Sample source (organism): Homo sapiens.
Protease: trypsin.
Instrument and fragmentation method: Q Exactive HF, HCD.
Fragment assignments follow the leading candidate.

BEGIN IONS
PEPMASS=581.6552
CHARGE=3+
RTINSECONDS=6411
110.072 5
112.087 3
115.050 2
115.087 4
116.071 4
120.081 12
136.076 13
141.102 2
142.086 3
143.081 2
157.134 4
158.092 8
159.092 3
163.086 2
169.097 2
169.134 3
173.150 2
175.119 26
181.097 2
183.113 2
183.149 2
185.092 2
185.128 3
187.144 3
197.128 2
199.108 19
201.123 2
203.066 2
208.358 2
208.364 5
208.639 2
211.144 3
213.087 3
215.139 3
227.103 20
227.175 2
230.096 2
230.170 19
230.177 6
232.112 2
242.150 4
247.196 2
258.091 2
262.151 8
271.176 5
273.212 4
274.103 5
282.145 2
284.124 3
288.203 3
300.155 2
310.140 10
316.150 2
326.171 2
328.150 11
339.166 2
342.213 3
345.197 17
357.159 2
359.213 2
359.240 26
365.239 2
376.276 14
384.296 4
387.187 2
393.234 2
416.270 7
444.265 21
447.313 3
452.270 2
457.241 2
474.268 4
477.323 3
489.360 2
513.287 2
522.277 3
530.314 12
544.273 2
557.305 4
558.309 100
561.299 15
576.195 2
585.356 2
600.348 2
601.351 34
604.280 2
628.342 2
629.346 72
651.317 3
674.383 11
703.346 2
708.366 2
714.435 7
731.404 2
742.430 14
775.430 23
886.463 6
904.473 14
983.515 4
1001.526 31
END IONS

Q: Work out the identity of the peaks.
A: 175.119 (y1 +R) | 288.203 (y2 +L) | 359.240 (y3 +A) | 474.268 (y4 +D) | 561.299 (y5 +S) | 674.383 (y6 +L) | 775.430 (y7 +T) | 904.473 (y8 +E) | 1001.526 (y9 +P) | 345.197 (b1 +[+229.1629]-D) | 444.265 (b2 +V) | 558.309 (b3 +N) | 629.346 (b4 +A) | 742.430 (b5 +L) | 158.092 (y1-NH3) | 271.176 (y2-NH3) | 342.213 (y3-NH3) | 457.241 (y4-NH3) | 544.273 (y5-NH3) | 886.463 (y8-H2O) | 983.515 (y9-H2O) | 416.270 (a2) | 530.314 (a3) | 601.351 (a4) | 714.435 (a5) | 157.134 (AL-CO internal) | 183.113 (LS-H2O internal) | 183.149 (LP-CO internal) | 185.128 (AL internal) | 187.144 (TL-CO internal) | 197.128 (TL-H2O internal) | 199.108 (PE-CO internal) | 201.123 (LS internal) | 203.066 (SD internal) | 211.144 (LP internal) | 215.139 (TL internal) | 227.103 (PE internal) | 274.103 (SDA internal) | 300.155 (DAL internal) | 310.140 (PET-H2O internal) | 316.150 (LSD internal) | 328.150 (PET internal) | 387.187 (LSDA internal) | 112.087 (imm R-NH3) | 230.170 (intact tag)

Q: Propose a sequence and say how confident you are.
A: [+229.1629]-DVNALPETLSDALR
Estimated probability: 99%